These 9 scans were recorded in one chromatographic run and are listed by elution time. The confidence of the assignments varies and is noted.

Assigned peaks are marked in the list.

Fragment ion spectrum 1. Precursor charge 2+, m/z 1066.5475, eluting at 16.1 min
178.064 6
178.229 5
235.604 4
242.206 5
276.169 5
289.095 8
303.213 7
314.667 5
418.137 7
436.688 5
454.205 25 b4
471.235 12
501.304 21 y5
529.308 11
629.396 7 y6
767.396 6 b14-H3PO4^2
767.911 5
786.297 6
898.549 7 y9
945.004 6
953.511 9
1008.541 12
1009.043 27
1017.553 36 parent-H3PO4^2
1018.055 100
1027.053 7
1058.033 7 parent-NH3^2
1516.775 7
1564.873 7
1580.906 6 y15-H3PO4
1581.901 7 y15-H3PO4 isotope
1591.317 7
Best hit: (pyro)-QRADS(ph)RESLKPATKPVASK
Estimated probability: 30%
Not ruled out: (pyro)-QRADSRES(ph)LKPATKPVASK (prob. 25%); (pyro)-QRADSRESLKPAT(ph)KPVASK (prob. 5%); none of these (prob. 40%)
The doubt is over which residue is modified.

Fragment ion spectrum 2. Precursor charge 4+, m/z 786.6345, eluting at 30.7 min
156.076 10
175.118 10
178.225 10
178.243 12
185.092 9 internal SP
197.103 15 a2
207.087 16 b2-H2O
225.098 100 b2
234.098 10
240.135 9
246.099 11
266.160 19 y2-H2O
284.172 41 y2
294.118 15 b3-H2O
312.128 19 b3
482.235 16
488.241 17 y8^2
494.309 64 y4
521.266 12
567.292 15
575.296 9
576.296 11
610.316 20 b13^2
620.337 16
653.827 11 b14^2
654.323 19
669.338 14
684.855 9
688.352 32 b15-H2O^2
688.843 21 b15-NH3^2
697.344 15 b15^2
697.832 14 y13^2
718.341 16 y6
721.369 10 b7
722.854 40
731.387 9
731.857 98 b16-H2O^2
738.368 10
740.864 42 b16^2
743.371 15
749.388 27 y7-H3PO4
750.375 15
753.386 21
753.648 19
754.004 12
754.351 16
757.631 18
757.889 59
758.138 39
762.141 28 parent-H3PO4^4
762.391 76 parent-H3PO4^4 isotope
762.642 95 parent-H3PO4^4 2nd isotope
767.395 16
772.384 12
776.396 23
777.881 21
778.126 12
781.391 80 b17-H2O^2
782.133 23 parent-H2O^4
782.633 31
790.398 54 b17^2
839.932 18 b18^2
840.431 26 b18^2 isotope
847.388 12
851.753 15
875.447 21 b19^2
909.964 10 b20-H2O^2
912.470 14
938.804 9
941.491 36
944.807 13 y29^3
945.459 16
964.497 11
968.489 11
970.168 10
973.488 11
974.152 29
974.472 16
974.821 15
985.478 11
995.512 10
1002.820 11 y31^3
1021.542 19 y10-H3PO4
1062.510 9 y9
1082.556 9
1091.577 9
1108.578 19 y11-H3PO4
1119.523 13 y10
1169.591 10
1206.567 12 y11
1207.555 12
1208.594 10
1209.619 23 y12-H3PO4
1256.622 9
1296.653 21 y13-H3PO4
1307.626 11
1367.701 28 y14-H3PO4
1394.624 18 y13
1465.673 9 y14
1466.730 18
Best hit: HSSPVGRPSVGSASSSVVASTSGSKEGS(ph)PLHK
Estimated probability: 90%
Not ruled out: HSSPVGRPSVGSASSSVVASTSGS(ph)KEGSPLHK (prob. 5%)
The doubt is over which residue is modified.
PTMs: phosphorylation on S28
Intensity explained: 58%
Cleavages seen: 18 of 31
Order not fixed by the main ion series: P4-R7, P8-A13, S20-T21, K25-E26, G27-S28, P29-L30, H31-K32

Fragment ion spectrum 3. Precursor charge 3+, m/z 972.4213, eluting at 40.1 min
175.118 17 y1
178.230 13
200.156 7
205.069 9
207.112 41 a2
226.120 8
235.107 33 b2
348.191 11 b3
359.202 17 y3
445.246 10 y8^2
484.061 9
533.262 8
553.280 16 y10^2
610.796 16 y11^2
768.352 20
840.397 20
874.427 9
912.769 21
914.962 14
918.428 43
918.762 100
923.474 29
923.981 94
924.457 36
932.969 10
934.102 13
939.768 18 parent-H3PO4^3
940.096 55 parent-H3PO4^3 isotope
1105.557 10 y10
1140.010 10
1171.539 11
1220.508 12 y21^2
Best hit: AYLQGVAEDRDYM(ox)S(ph)DSEVSSTRPSR
Estimated probability: 45%
Not ruled out: AYLQGVAEDRDY(ph)M(ox)SDSEVSSTRPSR (prob. 45%)
The doubt is over which residue is modified.

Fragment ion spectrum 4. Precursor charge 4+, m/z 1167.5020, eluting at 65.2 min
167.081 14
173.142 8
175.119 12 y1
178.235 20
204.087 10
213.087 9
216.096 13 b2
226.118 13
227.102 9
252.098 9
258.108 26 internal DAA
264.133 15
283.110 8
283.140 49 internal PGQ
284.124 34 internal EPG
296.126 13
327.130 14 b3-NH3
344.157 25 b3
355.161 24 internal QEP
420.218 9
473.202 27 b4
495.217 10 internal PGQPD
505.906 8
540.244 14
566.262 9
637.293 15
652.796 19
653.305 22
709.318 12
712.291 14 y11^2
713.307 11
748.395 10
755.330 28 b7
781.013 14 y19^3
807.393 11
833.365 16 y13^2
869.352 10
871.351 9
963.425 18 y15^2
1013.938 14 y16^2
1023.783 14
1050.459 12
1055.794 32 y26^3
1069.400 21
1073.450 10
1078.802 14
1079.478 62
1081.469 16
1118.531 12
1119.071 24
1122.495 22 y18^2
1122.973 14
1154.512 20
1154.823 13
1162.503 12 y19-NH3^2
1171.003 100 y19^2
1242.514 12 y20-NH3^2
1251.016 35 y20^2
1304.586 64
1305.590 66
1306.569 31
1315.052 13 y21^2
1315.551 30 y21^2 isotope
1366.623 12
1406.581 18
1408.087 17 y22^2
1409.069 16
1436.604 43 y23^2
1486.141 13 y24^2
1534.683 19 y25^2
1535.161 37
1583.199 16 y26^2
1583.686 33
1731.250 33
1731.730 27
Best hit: TNQEPGQPDAAPES(ph)PPVGWQC(cam)PGC(cam)TFINKPTRPGC(cam)EMC(cam)C(cam)R
Estimated probability: 90%
PTMs: phosphorylation on S14, carbamidomethylation on C21, carbamidomethylation on C24, carbamidomethylation on C35, carbamidomethylation on C38 and carbamidomethylation on C39
Intensity explained: 45%
Cleavages seen: 18 of 39
Order not fixed by the main ion series: T1-N2, P5-Q7, P8-S14, G23-C24, F26-I27, N28-K29, P30-C39

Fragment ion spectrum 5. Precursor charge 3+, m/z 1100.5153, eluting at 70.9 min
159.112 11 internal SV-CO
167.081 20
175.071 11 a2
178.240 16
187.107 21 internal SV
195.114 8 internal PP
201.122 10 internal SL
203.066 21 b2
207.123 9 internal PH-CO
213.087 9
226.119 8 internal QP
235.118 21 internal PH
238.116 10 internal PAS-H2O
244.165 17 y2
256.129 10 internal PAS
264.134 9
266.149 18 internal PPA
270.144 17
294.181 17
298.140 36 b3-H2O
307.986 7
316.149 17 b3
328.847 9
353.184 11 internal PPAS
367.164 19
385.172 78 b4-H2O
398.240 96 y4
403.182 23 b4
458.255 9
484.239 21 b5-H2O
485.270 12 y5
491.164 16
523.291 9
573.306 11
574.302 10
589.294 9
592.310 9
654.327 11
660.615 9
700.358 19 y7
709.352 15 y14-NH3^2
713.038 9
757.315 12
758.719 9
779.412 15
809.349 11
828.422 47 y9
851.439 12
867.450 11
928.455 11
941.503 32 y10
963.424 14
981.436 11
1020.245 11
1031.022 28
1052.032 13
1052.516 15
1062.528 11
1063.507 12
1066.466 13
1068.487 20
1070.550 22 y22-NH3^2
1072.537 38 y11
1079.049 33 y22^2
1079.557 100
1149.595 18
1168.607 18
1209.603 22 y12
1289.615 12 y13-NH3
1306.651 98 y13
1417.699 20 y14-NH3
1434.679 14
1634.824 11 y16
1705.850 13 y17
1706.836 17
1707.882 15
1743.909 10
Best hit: DSLSVSSNDAS(ph)PPASVASLQPHMIGAQSSPGPK
Estimated probability: 75%
Not ruled out: DSLSVSS(ph)NDASPPASVASLQPHMIGAQSSPGPK (prob. 15%); DSLSVS(ph)SNDASPPASVASLQPHMIGAQSSPGPK (prob. 5%)
The doubt is over which residue is modified.

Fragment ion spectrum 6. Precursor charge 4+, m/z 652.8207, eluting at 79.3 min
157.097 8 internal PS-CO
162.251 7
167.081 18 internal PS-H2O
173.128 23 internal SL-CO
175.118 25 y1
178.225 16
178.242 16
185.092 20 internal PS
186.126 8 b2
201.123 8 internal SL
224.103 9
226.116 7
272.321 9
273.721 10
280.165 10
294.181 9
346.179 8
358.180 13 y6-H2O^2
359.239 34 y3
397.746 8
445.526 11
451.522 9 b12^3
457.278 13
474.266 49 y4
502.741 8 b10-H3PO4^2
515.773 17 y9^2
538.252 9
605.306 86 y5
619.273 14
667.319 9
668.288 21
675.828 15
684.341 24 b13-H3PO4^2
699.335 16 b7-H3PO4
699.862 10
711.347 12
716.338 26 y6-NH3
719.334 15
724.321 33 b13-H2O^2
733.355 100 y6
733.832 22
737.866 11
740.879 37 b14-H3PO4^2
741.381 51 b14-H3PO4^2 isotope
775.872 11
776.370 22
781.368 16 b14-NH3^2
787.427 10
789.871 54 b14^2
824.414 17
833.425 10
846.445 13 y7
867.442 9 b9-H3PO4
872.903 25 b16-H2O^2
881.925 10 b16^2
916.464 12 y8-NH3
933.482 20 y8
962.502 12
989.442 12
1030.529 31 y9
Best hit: KGDKSNS(ph)PAHYSLLPSLQMDALR
Estimated probability: 75%
Not ruled out: KGDKS(ph)NSPAHYSLLPSLQMDALR (prob. 20%)
The doubt is over which residue is modified.

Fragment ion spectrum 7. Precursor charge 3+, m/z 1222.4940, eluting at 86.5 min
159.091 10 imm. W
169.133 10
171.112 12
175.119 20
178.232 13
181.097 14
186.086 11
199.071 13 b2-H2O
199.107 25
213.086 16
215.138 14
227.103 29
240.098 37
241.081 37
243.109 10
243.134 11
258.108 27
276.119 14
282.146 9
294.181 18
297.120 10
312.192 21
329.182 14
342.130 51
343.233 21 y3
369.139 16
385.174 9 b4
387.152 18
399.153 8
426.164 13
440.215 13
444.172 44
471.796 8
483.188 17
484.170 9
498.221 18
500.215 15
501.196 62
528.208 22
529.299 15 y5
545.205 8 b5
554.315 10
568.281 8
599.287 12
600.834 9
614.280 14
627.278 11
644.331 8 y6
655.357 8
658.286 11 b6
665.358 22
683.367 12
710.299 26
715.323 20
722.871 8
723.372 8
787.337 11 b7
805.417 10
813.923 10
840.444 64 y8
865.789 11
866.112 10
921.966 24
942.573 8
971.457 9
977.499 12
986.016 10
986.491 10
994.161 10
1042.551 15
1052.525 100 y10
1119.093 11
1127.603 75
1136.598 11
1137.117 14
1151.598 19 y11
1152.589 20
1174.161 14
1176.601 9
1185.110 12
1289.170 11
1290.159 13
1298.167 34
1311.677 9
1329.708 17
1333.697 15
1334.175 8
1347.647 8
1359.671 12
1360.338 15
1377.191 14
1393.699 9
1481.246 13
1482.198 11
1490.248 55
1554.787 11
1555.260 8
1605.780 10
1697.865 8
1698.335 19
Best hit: TDPAC(cam)LET(ph)GQDSEDDSGEPEDWVPDPVDADPVK
Estimated probability: 35%
Not ruled out: TDPAC(cam)LETGQDS(ph)EDDSGEPEDWVPDPVDADPVK (prob. 30%); TDPAC(cam)LETGQDSEDDS(ph)GEPEDWVPDPVDADPVK (prob. 20%)
The doubt is over which residue is modified.

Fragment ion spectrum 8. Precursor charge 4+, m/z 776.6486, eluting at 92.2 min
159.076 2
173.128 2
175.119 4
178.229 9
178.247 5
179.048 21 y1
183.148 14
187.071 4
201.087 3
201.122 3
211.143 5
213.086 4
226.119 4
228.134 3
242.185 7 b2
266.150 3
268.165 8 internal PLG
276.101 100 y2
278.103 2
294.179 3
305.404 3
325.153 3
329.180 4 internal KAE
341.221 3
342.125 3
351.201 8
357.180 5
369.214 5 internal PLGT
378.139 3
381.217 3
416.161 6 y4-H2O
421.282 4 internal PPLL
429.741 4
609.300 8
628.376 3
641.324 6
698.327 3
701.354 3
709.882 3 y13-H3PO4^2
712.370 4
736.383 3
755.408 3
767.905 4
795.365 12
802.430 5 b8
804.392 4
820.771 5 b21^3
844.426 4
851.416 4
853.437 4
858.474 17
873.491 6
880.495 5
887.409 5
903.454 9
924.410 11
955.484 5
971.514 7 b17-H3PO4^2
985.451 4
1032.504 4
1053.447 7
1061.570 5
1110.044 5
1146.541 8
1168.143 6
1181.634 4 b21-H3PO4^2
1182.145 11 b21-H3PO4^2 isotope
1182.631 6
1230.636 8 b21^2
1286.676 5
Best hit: LKAEVSSSIYFHKPRES(ph)PPLLPLGTPC(cam)
Estimated probability: 80%
Not ruled out: none of these (prob. 20%)
Looks chimeric with: AFVHWYVGEGMEEGEFSEAR [z=3] - y1 175.119, y5 609.300, y7 795.365, b7 903.454, y8 924.410, y9 1053.447, b10 1146.541

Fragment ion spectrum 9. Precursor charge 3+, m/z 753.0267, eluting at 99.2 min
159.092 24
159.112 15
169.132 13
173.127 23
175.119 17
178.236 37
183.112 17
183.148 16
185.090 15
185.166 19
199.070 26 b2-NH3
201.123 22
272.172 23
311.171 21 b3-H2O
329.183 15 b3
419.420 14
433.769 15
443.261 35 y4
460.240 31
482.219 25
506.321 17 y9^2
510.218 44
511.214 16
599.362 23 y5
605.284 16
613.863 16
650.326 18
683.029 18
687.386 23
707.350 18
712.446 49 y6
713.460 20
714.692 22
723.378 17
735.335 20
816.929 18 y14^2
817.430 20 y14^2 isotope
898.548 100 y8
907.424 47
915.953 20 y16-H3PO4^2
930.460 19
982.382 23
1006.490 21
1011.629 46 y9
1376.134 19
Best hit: QSLS(ph)EMEETMLSVLRPAQK
Estimated probability: 80%
Not ruled out: none of these (prob. 20%)

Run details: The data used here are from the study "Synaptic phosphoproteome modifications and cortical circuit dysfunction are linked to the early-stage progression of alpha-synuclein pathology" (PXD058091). Source species: Mus musculus. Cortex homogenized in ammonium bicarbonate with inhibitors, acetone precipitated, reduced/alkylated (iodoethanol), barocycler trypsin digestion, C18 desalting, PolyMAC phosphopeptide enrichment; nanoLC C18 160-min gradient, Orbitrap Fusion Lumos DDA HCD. Proteins were cut into peptides with trypsin. Note that the data were acquired on Orbitrap Fusion Lumos with HCD fragmentation.